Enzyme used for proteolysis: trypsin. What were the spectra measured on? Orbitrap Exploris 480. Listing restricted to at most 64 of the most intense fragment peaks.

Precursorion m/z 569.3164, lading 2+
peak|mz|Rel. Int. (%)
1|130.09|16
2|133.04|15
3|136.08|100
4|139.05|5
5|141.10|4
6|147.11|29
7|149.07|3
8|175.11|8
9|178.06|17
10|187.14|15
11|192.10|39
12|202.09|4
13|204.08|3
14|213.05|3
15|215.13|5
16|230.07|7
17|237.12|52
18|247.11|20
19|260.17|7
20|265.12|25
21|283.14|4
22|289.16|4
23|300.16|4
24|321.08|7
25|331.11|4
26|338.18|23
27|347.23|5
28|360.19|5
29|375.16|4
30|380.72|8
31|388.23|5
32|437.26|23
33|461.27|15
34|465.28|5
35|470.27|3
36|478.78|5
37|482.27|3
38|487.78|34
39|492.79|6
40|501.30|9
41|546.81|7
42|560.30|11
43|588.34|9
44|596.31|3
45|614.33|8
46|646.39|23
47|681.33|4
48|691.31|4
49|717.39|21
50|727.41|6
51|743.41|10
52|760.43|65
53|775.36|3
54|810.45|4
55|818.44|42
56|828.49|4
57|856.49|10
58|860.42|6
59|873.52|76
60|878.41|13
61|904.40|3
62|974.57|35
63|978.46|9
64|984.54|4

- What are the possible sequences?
  YTLNK[Carbamidomethyl]NSLK
Confidence in the match: 90%

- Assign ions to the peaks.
    130.09 y1-NH3
  136.08 imm Y
  237.12 a2
  247.11 b2-H2O
  265.12 b2
  347.23 y3
  360.19 b3-H2O
  380.72 y6^2
  437.26 y7^2
  461.27 y4
  478.78 y8-H2O^2
  487.78 y8^2
  646.39 y5
  743.41 y6-NH3
  760.43 y6
  856.49 y7-NH3
  860.42 b7-H2O
  873.52 y7
  974.57 y8

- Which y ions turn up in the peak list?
  y3, y4, y5, y6, y7 and y8.

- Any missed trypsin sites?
  Zero.

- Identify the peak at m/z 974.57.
  m/z 974.57 is labelled y8, which refers to the last 8 residues (TLNKNSLK), charge 1+.

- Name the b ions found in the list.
  b2.